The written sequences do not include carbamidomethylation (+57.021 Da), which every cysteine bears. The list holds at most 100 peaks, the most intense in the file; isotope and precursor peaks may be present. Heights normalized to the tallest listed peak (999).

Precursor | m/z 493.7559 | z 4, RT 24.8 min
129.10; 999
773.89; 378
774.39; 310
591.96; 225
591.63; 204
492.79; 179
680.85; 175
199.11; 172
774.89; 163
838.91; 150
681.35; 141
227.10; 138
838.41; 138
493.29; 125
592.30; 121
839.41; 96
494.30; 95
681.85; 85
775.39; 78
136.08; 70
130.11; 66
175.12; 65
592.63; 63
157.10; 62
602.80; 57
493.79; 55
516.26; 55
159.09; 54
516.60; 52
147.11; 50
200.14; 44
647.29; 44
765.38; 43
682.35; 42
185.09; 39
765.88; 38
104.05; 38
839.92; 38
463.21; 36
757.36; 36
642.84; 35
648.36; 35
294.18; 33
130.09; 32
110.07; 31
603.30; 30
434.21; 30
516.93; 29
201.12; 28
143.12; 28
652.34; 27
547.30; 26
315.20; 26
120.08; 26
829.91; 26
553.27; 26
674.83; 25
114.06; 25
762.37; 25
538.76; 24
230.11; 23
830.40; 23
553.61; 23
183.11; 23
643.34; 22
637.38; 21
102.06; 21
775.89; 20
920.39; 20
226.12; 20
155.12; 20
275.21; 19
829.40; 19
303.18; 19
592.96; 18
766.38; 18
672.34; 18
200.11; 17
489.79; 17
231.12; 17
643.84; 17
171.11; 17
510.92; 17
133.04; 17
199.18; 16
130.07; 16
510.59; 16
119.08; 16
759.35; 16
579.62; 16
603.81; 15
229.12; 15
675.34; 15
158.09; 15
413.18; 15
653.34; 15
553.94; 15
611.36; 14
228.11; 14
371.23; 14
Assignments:
  147.11 y1 +K
  315.20 y3 +PA
  637.38 y6 +GKH
  489.79 y9^2+ +VEL
  371.23 b3 +KLE
  829.40 b14^2+
  553.27 b14^3+
  129.10 y1-H2O
  130.09 y1-NH3
  200.14 y2-H2O
  201.12 y2-NH3
  102.06 imm. E
  110.07 imm. H
  133.04 imm. C(cam)
  136.08 imm. Y
  130.11 y1-H2O iso1
  553.61 b14^3+ iso1
  553.94 b14^3+ iso2
  829.91 b14^2+ iso1
Ranking:
* KLENCN(+0.98)YAVELGKHPAK (prob. 35%)
* KLEN(+0.98)CNYAVELGKHPAK (prob. 35%)
* KLENCNYAVELGKHPAK isolated at M+1 (prob. 10%)
* anything else (prob. 20%)
From protein: Plastin-3 (PLS3, P13797) | Position in protein: 459-475 | Neutral mass: 1970.994 Da

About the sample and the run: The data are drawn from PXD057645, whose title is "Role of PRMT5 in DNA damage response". Sample source (organism): Homo sapiens. Enzyme: trypsin. Measured on Orbitrap Exploris 240 (HCD).